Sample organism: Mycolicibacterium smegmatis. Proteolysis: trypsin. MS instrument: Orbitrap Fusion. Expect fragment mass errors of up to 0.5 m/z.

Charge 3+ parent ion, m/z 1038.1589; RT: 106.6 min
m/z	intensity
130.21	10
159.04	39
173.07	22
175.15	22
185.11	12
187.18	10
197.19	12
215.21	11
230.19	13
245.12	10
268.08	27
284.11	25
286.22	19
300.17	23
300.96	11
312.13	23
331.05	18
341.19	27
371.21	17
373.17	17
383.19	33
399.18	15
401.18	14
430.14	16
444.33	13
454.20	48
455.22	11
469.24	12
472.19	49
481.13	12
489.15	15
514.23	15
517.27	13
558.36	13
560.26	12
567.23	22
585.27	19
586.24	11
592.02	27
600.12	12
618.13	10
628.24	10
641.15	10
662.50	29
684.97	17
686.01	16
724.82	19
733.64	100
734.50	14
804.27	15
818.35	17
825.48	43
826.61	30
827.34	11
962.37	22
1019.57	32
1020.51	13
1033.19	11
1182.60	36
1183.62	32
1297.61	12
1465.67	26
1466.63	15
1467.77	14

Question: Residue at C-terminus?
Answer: Arginine, symbol R.

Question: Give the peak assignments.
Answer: y1 at 175.15, b2 at 187.18, b3 at 300.17, b4-H2O at 383.19, b4 at 401.18, b5-H2O at 454.20, b5-H2O M+1 at 455.22, b5 at 472.19, b6-H2O at 567.23, b6 at 585.27, y10++ at 592.02, y6 at 662.50, y12++ at 684.97, y13++ at 733.64, y7 at 825.48, y9 at 1019.57, y9 M+1 at 1020.51, y10 at 1182.60, y10 M+1 at 1183.62, y11 at 1297.61, y13 at 1465.67, y13 M+1 at 1466.63

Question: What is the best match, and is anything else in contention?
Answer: ADLTALMTQSQDWWPADYGHYGGLFIR (very strong)

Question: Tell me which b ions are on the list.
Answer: b2, b3, b4, b5 and b6.

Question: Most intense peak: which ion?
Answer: The identity of the m/z 733.64 peak is y13++: the last 13 residues (PADYGHYGGLFIR), charge 2+.